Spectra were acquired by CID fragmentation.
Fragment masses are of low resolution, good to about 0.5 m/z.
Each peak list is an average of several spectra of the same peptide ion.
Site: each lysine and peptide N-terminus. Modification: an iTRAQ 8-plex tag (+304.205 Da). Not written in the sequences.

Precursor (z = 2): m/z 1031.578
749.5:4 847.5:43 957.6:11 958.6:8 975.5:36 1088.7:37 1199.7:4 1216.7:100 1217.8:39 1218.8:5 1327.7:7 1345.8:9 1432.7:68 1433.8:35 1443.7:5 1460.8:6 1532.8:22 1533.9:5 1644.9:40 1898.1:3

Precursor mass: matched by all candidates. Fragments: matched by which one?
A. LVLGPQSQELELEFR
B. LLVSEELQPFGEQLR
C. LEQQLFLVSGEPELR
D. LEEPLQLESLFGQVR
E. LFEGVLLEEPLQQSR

B, LLVSEELQPFGEQLR. Matches (b and y ions) = 2 for A, 8 for B, 1 for C, 1 for D and 2 for E.

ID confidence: 99%
Peak assignments: 749.5: y_6; 957.6: b_6-H2O; 958.6: b_6-H2O isotope; 975.5: b_6; 1088.7: b_7; 1216.7: y_10 or b_8; 1327.7: y_11-H2O; 1345.8: y_11; 1432.7: y_12; 1433.8: y_12 isotope; 1443.7: b_10-NH3; 1460.8: b_10; 1644.9: y_14